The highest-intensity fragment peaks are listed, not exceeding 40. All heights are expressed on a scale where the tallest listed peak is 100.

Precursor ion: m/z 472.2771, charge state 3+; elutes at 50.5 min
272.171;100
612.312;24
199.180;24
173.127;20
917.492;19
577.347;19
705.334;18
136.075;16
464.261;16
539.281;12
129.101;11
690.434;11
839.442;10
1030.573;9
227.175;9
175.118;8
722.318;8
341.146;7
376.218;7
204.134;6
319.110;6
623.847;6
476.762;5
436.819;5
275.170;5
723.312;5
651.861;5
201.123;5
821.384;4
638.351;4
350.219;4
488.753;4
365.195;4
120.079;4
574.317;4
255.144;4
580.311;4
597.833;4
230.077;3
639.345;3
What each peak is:
175.118,y1
199.180,a2
227.175,b2
255.144,y2-NH3
272.171,y2
341.146,int PQD
350.219,int LVH
365.195,int HNL
464.261,int LVHN
488.753,y8++
612.312,y5
690.434,b6
839.442,y7
First choice: LLLVHNLPQDPR, 99%
Modifications: none; Calculated mass: 1413.8092 Da; Intensity explained: 51%; Cleavages seen: 7 of 11; Protein: Cell adhesion molecule CEACAM8 (CEACAM8, P31997); Location: 52-63; Neutral mass: 1413.809 Da; Peptide ends: one end was not made by the enzyme; Order taken from the database: L3-V4, P8-D10

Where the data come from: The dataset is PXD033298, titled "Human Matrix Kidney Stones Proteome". In terms of species, the sample is from Homo sapiens. Digestion protease: trypsin. The instrument used was Orbitrap Fusion.